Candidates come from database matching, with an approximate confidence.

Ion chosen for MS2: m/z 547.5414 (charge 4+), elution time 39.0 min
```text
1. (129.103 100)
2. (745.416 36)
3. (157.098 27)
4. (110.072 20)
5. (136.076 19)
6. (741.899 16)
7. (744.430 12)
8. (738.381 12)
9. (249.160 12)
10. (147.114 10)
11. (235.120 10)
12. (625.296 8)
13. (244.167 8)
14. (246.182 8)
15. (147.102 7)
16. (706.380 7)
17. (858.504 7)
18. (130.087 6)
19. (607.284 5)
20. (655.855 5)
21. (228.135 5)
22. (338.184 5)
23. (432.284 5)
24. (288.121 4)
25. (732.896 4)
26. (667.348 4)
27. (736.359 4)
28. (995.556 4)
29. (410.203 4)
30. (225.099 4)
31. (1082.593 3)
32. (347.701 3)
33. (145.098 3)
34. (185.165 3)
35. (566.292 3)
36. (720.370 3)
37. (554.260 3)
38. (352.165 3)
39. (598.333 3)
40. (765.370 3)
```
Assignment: LYPHYIGHNLGLDVHDVPK [low, 60%]
What each peak is:
```text
1. (129.103 100) [y1-H2O]
2. (745.416 36) [?]
3. (157.098 27) [?]
4. (110.072 20) [imm(H)]
5. (136.076 19) [imm(Y)]
6. (741.899 16) [?]
7. (744.430 12) [?]
8. (738.381 12) [b13-H2O++]
9. (249.160 12) [a2]
10. (147.114 10) [y1]
11. (235.120 10) [?]
12. (625.296 8) [?]
13. (244.167 8) [y2]
14. (246.182 8) [?]
15. (147.102 7) [?]
16. (706.380 7) [?]
17. (858.504 7) [?]
18. (130.087 6) [y1-NH3]
19. (607.284 5) [?]
20. (655.855 5) [?]
21. (228.135 5) [?]
22. (338.184 5) [?]
23. (432.284 5) [?]
24. (288.121 4) [?]
25. (732.896 4) [?]
26. (667.348 4) [?]
27. (736.359 4) [?]
28. (995.556 4) [?]
29. (410.203 4) [?]
30. (225.099 4) [?]
31. (1082.593 3) [?]
32. (347.701 3) [y6++]
33. (145.098 3) [?]
34. (185.165 3) [?]
35. (566.292 3) [?]
36. (720.370 3) [?]
37. (554.260 3) [?]
38. (352.165 3) [?]
39. (598.333 3) [?]
40. (765.370 3) [?]
```

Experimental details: Species sampled: Saccharomyces cerevisiae. Experimental condition: material: mitochondria; genotype: wild type; method: Orbitrap Exploris 480, DDA positive mode. The proteins underwent trypsin digestion. Method used for fragmentation: HCD.